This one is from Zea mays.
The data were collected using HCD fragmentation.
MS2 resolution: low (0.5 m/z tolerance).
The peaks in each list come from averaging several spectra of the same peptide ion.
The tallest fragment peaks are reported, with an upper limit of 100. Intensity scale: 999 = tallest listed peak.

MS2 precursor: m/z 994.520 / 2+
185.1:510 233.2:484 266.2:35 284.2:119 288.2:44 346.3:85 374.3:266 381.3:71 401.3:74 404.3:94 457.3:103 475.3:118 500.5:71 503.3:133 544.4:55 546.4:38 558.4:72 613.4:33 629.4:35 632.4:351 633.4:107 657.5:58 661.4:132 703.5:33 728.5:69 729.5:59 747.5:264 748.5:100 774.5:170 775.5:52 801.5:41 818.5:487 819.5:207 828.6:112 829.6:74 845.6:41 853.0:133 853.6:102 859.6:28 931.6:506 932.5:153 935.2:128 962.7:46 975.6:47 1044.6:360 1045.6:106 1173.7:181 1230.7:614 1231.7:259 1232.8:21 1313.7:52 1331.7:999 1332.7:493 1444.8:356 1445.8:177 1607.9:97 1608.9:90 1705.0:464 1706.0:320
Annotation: 185.1 b2, 266.2 b3-H2O, 284.2 b3, 381.3 b4, 404.3 y3, 503.3 y4, 544.4 b5, 629.4 a6, 632.4 y5, 633.4 y5 isotope, 657.5 b6, 747.5 y6, 748.5 y6 isotope, 801.5 y7-NH3, 818.5 y7, 819.5 y7 isotope, 853.0 y15(2+), 931.6 y8, 932.5 y8 isotope, 1044.6 y9, 1045.6 y9 isotope, 1173.7 y10, 1230.7 y11, 1231.7 y11 isotope, 1313.7 y12-H2O, 1331.7 y12, 1332.7 y12 isotope, 1444.8 y13, 1445.8 y13 isotope, 1607.9 y14, 1608.9 y14 isotope, 1705.0 y15, 1706.0 y15 isotope
Interpretation: AIVPYITGELLADEVDNR
Posterior probability: 99%
Molecular formula: C88H142N22O30
Matched intensity: 76%
Cleavages seen: 14 of 17
Stretches of unproven order: A1-I2, D16-R18